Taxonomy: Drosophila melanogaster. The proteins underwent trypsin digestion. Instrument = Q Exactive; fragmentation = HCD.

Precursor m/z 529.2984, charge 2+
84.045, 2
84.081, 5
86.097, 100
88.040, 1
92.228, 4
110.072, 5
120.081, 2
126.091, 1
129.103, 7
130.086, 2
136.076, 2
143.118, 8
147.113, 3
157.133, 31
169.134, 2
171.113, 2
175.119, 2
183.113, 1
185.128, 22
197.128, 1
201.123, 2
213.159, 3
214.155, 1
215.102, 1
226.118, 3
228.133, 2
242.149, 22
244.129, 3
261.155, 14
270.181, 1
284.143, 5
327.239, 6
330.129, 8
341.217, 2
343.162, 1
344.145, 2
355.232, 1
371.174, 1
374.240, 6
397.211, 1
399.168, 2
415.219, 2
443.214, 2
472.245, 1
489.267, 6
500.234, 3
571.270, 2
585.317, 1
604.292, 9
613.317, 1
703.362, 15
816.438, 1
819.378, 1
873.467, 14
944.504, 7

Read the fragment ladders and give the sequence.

Charge 2+ and m/z 529.2984 put the neutral mass of the precursor at 1056.582 Da.

y ladder, starting at 19.018 for water plus a proton, read from the C-terminus:
y1 147.113: +128.095 = K
y2 261.155: +114.042 = N
y3 374.240: +113.085 = L/I
y4 489.267: +115.027 = D
y5 604.292: +115.025 = D
y6 703.362: +99.070 = V
y7 816.438: +113.076 = L/I
y8 873.467: +57.029 = G
y9 944.504: +71.037 = A
Whole peptide (MH+) minus the last y ion: 113.09 = L/I

Series: b; read from: N-terminus; start: a proton (1.007):
b2 185.128: +184.121 = a gap, perhaps A + L/I
b3 242.149: +57.021 = G
b4 355.232: +113.083 = L/I

The peptide IAGIVDDINK is the match, with a theoretical mass of 1056.582 Da. These steps cannot tell L from I.

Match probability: 0.99
Fragment ions:
84.081: imm K-NH3
86.097: imm L/I
88.040: imm D
129.103: y1-H2O
130.086: y1-NH3
143.118: int(GI-CO)
147.113: y1
157.133: a2
171.113: int(GI)
185.128: b2
213.159: int(IV)
214.155: a3
215.102: int(VD)
228.133: int(IN)
242.149: b3
244.129: y2-NH3
261.155: y2
270.181: int(GIV)
327.239: a4
330.129: int(VDD)
341.217: int(AGIV)
343.162: int(DIN)
344.145: int(DDI)
355.232: b4
374.240: y3
443.214: int(IVDD)
472.245: y4-NH3
489.267: y4
604.292: y5
703.362: y6
816.438: y7
873.467: y8
944.504: y9